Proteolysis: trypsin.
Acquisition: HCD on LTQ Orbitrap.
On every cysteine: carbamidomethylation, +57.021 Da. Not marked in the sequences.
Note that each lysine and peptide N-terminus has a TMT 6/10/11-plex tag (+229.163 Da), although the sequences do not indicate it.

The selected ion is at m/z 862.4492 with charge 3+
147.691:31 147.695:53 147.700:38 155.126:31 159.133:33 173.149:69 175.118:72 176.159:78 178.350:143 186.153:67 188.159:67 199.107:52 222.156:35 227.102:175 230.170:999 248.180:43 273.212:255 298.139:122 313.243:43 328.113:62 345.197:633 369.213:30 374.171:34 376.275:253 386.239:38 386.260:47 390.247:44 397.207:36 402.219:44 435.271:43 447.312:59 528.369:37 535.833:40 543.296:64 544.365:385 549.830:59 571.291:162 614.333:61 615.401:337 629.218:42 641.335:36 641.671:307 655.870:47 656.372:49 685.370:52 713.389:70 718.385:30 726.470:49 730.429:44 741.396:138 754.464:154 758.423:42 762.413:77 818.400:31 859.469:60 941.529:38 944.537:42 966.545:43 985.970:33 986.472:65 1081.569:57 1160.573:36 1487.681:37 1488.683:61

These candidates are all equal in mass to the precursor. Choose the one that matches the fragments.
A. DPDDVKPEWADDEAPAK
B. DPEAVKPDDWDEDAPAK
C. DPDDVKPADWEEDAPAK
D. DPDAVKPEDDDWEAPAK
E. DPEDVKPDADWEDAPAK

B: DPEAVKPDDWDEDAPAK. Matched b and y fragment ions: 7 for A, 15 for B, 8 for C, 9 for D and 11 for E.

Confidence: 99%
Labelled peaks: 230.170 -> cleaved tag, 298.139 -> int(PEA), 328.113 -> int(PDD), 345.197 -> b1, 376.275 -> y1, 397.207 -> int(PEAV), 447.312 -> y2, 528.369 -> int(AVK), 543.296 -> a3, 544.365 -> y3, 549.830 -> b6^2, 571.291 -> b3, 615.401 -> y4, 629.218 -> int(PDDWD), 655.870 -> b8^2, 656.372 -> b8^2 13C, 685.370 -> int(KPDD), 713.389 -> b9^2, 730.429 -> y5, 741.396 -> b5, 754.464 -> int(PEAVK), 859.469 -> y6, 985.970 -> b13^2, 986.472 -> b13^2 13C, 1160.573 -> y8, 1487.681 -> y11, 1488.683 -> y11 13C